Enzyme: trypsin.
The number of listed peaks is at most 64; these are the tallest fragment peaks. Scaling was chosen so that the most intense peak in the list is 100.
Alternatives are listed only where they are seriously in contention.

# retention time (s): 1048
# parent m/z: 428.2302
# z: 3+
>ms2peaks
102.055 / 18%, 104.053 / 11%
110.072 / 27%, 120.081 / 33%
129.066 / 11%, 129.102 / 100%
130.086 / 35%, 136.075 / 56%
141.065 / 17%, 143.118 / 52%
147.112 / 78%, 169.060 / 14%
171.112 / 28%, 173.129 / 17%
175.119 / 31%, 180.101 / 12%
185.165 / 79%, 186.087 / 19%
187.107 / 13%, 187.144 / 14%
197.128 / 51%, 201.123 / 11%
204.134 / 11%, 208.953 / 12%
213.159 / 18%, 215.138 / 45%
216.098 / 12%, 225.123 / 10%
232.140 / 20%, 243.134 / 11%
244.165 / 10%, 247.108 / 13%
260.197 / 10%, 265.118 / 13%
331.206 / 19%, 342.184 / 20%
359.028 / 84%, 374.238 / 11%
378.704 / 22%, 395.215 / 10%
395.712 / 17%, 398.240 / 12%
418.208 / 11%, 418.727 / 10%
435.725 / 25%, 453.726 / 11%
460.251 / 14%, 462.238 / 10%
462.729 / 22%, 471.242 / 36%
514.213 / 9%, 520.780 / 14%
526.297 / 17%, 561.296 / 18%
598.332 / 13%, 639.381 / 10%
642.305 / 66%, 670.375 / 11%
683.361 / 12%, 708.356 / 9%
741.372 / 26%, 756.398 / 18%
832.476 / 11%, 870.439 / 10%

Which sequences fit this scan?
ELVANGTSHNIK, 99%

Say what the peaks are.
102.055 → a1
110.072 → immonium H
129.102 → y1-H2O
130.086 → y1-NH3
147.112 → y1
215.138 → a2
225.123 → b2-H2O
243.134 → b2
260.197 → y2
374.238 → y3
378.704 → y7++
398.240 → internal LVAN
435.725 → y8++
462.238 → y9-H2O++
462.729 → y9-NH3++
471.242 → y9++
520.780 → y10++
598.332 → y5
756.398 → y7
870.439 → y8

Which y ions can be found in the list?
y1, y2, y3, y5, y7, y8, y9 and y10.